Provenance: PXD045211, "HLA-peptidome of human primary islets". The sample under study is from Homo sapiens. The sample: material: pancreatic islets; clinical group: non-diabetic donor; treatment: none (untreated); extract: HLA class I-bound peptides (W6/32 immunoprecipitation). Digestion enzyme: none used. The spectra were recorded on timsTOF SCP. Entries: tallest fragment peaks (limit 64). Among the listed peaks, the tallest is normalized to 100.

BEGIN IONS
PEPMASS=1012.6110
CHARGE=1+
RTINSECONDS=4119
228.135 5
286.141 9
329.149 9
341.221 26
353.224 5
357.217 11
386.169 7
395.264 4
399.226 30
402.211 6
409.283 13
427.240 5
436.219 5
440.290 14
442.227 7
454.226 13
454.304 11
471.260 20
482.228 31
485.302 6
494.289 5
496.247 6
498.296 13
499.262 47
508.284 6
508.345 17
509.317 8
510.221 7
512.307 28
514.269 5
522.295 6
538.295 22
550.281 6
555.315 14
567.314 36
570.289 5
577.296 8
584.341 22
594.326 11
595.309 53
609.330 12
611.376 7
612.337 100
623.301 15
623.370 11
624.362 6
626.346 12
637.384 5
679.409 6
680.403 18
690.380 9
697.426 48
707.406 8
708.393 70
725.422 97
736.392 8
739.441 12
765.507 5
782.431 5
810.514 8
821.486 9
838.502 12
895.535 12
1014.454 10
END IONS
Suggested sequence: ILNVDGLIGV
Match confidence: near certain, 99%
Modifications: none | Chemical formula: C46H81N11O14 | Calculated monoisotopic mass: 1011.5964 Da | Precursor mass error: +7.2 ppm | Share of listed intensity explained: 56% | Backbone bonds with an ion: 7 of 9 | Protein match: ATP-citrate synthase (ACLY, P53396) | Protein positions: 1022-1031 | Neutral mass: 1011.604 Da | Order taken from the database: I1-N3
Annotation: b6+ = 612.337, b7+ = 725.422, b7-NH3+ = 708.393, b6-NH3+ = 595.309, a7+ = 697.426, DGLI internal = 399.226, b3+ = 341.221, a6+ = 584.341, b5-NH3+ = 538.295, b4+ = 440.290, b5+ = 555.315, b9+ = 895.535, b8+ = 838.502, b6-H2O+ = 594.326, b8-NH3+ = 821.486, NVD internal = 329.149, DGL internal = 286.141, b7-H2O+ = 707.406, a8+ = 810.514, LNVD internal = 442.227, NVDG internal = 386.169, LN internal = 228.135